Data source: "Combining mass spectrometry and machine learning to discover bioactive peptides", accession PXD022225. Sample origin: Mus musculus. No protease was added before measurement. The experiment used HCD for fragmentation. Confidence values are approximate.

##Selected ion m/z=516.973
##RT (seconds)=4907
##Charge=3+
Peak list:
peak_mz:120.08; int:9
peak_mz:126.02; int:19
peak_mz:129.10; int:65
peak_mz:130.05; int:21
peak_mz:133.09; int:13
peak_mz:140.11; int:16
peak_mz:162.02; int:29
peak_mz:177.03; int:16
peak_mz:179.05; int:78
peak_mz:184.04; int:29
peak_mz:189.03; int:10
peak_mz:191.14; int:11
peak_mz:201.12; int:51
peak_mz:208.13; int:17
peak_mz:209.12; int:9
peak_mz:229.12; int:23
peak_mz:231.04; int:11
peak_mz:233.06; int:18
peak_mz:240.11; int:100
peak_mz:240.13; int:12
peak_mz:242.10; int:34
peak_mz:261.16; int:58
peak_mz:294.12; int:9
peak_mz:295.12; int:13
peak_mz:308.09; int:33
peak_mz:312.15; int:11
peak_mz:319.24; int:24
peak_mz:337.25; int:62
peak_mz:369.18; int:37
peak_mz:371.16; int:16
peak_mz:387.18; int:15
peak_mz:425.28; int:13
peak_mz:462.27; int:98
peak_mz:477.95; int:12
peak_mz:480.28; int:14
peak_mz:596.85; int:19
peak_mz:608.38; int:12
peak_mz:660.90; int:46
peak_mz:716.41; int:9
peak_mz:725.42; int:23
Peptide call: VEKVDELKKKYGI (confidence 99%)
Calculated mass: 1547.8923 Da; Intensity explained: 28%; Bonds covered: 6 of 12; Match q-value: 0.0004; Protein match: Acyl-CoA-binding protein (Dbi, P31786); Stretches of unproven order: V4-E6, L7-K8, K10-I13
Peaks accounted for: 201.12 (a2); 229.12 (b2); 425.28 (y7²⁺); 462.27 (b8-H2O²⁺); 480.28 (y4); 596.85 (y10²⁺); 608.38 (y5); 660.90 (y11²⁺); 716.41 (y12-H2O²⁺); 725.42 (y12²⁺)